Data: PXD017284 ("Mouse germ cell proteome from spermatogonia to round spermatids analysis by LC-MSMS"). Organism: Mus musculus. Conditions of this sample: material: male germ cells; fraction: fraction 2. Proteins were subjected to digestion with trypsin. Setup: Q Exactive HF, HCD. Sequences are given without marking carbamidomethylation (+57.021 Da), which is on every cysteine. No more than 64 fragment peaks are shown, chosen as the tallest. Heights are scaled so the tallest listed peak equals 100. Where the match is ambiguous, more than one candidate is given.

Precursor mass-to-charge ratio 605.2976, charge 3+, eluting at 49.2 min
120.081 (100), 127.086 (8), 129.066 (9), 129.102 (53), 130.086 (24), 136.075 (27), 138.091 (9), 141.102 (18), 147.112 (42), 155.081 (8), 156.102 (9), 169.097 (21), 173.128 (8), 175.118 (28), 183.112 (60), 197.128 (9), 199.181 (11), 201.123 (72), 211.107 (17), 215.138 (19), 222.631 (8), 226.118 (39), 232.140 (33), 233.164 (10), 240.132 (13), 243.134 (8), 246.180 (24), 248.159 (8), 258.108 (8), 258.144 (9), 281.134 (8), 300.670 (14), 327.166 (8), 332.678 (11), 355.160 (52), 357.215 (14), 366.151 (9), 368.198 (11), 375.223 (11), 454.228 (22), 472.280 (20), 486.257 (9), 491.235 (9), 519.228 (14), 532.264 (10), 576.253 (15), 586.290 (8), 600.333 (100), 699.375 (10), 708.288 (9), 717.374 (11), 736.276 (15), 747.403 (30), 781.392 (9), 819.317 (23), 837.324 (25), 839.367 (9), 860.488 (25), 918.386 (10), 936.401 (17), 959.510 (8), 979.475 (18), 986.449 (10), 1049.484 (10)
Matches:
* EVGGGHGCTVLFPQEVK (90%)
Mods: only the fixed ones
Mass error: -6.6 ppm
Intensity explained: 59%
Protein: Protein lin-28 homolog B (Lin28b, Q45KJ6)
Residues the ladder does not order: E1-V10, P13-Q14
Peak identities: 147.112 is y1; 246.180 is y2; 375.223 is y3; 600.333 is y5; 300.670 is y5++; 747.403 is y6; 860.488 is y7; 129.102 is y1-H2O; 130.086 is y1-NH3; 357.215 is y3-H2O; 486.257 is y4-NH3; 211.107 is b2-H2O; 519.228 is b6-H2O; 576.253 is b7-H2O; 736.276 is b8-H2O; 837.324 is b9-H2O; 936.401 is b10-H2O; 1049.484 is b11-H2O; 201.123 is a2; 258.144 is a3; 226.118 is internal-PQ; 258.108 is internal-QE; 355.160 is internal-PQE; 454.228 is internal-PQEV; 120.081 is immonium F